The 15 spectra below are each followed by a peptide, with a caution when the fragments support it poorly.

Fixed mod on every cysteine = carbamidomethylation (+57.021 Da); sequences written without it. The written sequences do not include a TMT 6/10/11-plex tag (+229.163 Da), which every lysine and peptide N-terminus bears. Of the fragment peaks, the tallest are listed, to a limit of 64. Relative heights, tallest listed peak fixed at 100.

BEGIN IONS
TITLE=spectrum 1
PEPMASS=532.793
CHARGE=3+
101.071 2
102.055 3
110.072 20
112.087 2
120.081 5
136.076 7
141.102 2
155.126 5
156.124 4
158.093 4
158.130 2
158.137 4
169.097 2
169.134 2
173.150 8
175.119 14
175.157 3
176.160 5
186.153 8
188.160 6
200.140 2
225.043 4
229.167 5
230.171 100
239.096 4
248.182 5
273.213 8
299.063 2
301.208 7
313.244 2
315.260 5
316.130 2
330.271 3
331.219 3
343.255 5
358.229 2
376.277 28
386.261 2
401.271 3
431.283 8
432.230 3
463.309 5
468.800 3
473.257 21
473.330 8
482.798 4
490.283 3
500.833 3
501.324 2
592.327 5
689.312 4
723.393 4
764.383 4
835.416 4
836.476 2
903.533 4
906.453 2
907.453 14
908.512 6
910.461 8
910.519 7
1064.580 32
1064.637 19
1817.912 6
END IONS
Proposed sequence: no confident match
Measured neutral mass: 1595.357 Da

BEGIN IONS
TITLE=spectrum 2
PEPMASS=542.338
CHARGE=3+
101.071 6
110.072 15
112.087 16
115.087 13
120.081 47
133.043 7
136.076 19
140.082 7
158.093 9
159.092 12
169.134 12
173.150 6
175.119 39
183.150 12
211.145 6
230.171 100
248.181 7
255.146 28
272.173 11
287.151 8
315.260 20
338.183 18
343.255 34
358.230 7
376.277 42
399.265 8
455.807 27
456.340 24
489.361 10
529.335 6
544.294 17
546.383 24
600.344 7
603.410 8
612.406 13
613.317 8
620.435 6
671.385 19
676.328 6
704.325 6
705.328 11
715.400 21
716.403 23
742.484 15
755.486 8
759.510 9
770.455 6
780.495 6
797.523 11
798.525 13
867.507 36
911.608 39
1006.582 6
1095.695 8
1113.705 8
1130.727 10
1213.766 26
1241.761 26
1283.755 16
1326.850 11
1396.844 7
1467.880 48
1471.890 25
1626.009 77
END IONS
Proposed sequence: IWADIPAPKR
Estimated probability: 65%
Measured neutral mass: 1623.992 Da
Marked peaks: 175.119 = y1, 797.523 = y5, 399.265 = y5^2+, 455.807 = y6^2+, 343.255 = b1, 529.335 = b2, 715.400 = b4, 158.093 = y1-NH3, 612.406 = y3-NH3, 780.495 = y5-NH3, 315.260 = a1, 112.087 = imm(R-NH3), 159.092 = imm(W), 230.171 = whole tag

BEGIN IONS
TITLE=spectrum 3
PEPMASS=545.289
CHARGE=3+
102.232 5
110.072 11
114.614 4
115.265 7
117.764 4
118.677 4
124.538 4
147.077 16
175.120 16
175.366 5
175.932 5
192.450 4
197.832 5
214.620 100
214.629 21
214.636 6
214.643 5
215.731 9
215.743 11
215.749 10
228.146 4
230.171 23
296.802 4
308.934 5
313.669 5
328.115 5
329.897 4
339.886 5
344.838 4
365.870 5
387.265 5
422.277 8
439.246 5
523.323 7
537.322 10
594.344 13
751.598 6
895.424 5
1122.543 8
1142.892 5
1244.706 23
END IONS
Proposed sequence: QQKTENGAGDQ
Estimated probability: 75%
Measured neutral mass: 1632.845 Da
Marked peaks: 147.077 = y1, 422.277 = b3^2+, 537.322 = b5^2+, 594.344 = b6^2+, 1244.706 = b7, 230.171 = whole tag

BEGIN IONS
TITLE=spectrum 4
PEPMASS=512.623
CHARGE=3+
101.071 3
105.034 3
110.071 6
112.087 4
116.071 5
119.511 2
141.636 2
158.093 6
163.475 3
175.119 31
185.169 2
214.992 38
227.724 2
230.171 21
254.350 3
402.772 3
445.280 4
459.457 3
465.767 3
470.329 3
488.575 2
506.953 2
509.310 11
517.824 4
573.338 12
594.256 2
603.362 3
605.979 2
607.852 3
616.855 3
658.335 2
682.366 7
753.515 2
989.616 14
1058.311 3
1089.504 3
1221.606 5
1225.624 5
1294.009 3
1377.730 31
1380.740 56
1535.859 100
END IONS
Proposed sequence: TKGSGQQSER
Estimated probability: 80%
Measured neutral mass: 1534.847 Da
Marked peaks: 175.119 = y1, 445.280 = b5^2+, 509.310 = b6^2+, 573.338 = b7^2+, 616.855 = b8^2+, 158.093 = y1-NH3, 607.852 = b8-H2O^2+, 506.953 = p-NH3^3+, 1535.859 = p, 101.071 = imm(Q), 112.087 = imm(R-NH3), 230.171 = whole tag

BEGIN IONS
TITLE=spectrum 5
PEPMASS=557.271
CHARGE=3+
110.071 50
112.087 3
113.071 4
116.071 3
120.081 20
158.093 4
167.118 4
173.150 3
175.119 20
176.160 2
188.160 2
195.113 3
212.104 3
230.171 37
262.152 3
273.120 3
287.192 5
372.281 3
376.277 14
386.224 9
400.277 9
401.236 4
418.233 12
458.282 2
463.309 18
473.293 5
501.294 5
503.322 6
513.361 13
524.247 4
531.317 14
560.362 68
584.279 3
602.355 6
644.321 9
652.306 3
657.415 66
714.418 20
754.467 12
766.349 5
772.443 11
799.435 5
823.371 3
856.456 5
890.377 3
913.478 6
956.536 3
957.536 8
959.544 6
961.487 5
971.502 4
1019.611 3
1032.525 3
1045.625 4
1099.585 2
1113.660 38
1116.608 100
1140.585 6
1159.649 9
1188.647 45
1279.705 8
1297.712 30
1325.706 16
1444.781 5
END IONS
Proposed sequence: not identified
Measured neutral mass: 1668.791 Da

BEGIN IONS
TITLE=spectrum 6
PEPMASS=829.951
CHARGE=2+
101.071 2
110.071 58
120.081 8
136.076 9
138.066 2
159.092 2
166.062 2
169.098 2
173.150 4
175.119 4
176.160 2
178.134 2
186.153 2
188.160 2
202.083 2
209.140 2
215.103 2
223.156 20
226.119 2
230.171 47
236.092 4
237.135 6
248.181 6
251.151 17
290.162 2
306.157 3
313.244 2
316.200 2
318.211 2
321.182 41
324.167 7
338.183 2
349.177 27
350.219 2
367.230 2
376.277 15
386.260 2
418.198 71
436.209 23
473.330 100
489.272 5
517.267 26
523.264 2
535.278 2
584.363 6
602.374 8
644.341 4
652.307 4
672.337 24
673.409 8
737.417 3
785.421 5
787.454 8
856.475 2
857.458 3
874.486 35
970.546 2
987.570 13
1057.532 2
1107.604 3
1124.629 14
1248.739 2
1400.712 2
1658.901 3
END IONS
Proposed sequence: unknown
Measured neutral mass: 1657.887 Da

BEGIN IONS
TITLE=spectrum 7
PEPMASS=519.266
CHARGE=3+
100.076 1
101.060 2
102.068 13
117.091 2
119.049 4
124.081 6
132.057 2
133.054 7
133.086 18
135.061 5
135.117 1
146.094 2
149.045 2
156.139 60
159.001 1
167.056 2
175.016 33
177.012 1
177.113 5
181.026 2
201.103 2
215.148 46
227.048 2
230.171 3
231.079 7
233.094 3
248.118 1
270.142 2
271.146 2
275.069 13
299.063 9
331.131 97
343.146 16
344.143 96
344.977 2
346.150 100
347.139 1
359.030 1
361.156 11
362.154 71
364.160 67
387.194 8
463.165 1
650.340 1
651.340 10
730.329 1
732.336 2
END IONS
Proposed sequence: unknown
Measured neutral mass: 1554.776 Da

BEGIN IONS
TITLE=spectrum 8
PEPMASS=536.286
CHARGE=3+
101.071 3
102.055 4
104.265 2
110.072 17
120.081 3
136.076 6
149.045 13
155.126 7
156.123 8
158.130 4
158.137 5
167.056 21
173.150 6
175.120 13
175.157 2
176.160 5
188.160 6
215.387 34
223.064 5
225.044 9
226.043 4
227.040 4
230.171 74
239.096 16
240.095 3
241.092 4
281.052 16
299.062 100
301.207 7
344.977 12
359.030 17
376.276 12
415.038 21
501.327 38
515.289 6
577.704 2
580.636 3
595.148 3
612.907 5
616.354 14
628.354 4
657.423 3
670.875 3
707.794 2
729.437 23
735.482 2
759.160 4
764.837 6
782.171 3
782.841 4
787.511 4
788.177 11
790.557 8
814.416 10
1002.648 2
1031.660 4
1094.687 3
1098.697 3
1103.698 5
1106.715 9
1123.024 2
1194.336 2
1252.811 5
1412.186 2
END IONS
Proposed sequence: unknown
Measured neutral mass: 1605.836 Da

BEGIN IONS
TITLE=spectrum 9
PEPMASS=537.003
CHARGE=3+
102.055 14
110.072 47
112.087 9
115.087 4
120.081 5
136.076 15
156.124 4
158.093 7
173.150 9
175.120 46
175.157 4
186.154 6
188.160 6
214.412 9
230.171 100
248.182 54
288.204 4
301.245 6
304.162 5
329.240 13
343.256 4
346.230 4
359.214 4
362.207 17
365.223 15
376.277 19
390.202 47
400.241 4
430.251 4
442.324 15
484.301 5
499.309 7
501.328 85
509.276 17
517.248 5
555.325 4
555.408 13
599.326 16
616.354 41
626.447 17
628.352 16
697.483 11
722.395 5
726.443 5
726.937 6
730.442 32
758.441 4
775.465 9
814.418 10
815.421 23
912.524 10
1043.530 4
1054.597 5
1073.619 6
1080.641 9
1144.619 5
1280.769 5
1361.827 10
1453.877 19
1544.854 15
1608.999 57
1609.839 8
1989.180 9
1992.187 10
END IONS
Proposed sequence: VLEASKM[Oxidation]K
Estimated probability: 50%
Measured neutral mass: 1607.987 Da
Marked peaks: 376.277 = y1, 484.301 = y4^2+, 1280.769 = y7, 329.240 = b1, 442.324 = b2, 301.245 = a1, 1608.999 = p, 102.055 = imm(E), 230.171 = whole tag

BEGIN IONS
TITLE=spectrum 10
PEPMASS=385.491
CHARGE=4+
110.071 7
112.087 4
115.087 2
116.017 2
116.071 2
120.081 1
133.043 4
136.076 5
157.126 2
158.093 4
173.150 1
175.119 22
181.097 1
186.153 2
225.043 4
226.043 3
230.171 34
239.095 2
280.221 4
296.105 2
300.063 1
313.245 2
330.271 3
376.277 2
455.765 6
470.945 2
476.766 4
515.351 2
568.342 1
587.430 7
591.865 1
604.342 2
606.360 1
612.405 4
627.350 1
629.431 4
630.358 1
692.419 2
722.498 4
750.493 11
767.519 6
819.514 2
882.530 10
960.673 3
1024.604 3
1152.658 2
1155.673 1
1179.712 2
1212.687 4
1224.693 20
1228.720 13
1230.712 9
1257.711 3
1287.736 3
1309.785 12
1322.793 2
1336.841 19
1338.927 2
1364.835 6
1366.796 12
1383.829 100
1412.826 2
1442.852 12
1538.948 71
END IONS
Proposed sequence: unassigned
Measured neutral mass: 1537.935 Da

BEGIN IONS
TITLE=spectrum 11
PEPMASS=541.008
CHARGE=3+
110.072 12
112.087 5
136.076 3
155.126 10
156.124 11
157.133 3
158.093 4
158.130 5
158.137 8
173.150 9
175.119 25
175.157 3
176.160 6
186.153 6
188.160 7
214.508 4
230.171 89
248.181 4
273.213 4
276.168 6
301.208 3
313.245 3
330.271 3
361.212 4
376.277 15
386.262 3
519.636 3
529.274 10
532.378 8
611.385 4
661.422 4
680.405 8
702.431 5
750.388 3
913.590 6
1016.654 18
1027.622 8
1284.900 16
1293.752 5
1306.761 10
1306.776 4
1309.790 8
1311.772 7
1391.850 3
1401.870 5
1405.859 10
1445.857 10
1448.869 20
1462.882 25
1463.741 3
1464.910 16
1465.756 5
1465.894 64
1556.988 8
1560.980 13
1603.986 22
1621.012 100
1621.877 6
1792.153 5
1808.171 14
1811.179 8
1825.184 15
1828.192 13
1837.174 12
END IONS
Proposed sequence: MKLEEKR
Estimated probability: 50%
Alternatives: MLKEEKR (prob. 5%)
More than one peptide fits the precursor and some of the fragments.
Measured neutral mass: 1620.002 Da
Marked peaks (best match): 175.119 = y1, 532.378 = y2, 661.422 = y3, 361.212 = b1, 158.093 = y1-NH3, 1621.012 = p, 112.087 = imm(R-NH3), 230.171 = whole tag

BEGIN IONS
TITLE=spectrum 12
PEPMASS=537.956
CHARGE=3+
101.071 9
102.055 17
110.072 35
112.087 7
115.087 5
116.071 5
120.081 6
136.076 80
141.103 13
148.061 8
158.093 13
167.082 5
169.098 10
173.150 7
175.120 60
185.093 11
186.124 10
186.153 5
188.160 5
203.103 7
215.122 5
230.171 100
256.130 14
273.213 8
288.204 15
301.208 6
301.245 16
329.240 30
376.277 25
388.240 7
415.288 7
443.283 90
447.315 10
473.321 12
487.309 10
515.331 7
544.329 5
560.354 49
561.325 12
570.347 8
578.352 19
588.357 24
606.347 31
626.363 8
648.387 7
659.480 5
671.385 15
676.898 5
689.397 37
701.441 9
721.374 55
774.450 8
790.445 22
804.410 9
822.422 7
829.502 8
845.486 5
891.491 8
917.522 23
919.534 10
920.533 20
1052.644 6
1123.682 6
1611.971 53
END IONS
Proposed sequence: unknown
Measured neutral mass: 1610.846 Da

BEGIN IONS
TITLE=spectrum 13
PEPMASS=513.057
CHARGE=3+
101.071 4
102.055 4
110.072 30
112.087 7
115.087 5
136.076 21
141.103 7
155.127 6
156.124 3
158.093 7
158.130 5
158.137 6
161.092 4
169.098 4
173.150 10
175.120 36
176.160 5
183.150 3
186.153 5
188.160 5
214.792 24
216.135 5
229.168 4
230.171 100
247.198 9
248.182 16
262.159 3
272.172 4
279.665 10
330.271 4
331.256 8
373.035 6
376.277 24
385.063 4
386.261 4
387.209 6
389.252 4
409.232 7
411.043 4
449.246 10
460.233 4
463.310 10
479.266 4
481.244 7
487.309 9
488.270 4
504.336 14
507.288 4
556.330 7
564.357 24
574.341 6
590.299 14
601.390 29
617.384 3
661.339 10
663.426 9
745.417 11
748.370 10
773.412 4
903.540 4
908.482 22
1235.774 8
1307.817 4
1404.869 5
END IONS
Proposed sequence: no confident match
Measured neutral mass: 1536.149 Da

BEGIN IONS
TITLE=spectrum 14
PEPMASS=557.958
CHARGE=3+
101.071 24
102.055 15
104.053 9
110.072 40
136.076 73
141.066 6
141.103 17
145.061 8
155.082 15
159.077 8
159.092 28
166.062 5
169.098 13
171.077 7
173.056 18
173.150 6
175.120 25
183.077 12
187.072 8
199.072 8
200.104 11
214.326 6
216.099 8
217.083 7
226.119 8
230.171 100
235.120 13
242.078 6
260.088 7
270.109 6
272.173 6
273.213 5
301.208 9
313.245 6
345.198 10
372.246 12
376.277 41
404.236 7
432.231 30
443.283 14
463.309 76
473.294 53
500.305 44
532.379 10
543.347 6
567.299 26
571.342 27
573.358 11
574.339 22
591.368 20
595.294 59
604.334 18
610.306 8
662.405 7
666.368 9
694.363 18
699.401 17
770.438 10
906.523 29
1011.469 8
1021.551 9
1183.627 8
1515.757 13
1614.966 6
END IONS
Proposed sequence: unidentified
Measured neutral mass: 1670.852 Da

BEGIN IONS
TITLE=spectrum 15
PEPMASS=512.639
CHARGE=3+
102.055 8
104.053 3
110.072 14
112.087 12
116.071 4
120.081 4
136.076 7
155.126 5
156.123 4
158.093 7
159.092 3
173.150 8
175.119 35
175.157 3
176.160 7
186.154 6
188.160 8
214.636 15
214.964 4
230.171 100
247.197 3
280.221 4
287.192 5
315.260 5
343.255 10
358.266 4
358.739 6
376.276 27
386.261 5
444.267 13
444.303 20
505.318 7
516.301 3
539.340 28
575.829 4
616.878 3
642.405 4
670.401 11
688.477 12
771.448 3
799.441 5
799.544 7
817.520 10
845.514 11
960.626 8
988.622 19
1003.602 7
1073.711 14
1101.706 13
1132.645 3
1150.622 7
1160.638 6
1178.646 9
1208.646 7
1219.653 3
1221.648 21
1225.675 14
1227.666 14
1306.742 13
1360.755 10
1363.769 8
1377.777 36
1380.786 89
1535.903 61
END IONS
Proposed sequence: GVGKTSLMER
Estimated probability: 65%
Measured neutral mass: 1534.895 Da
Marked peaks: 175.119 = y1, 575.829 = y8^2+, 287.192 = b1, 386.261 = b2, 988.622 = b6, 1101.706 = b7, 616.878 = b8^2+, 158.093 = y1-NH3, 1132.645 = y8-H2O, 358.266 = a2, 960.626 = a6, 1073.711 = a7, 1535.903 = p, 102.055 = imm(E), 104.053 = imm(M), 112.087 = imm(R-NH3), 230.171 = whole tag

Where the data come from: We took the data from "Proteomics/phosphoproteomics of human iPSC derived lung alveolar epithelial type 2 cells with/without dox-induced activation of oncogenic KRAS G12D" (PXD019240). The specimen is from Homo sapiens. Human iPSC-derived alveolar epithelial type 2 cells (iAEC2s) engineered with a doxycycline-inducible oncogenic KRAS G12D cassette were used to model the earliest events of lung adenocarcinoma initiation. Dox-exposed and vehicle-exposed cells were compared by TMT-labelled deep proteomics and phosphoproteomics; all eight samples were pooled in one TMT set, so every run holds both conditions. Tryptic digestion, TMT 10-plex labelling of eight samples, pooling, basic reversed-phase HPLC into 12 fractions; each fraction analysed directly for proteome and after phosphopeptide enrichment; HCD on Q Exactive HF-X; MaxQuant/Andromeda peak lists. Protease for the digest: trypsin. Measured on Q Exactive HF-X. Where isotope peaks gave a fragment's charge, it was converted to its singly charged m/z.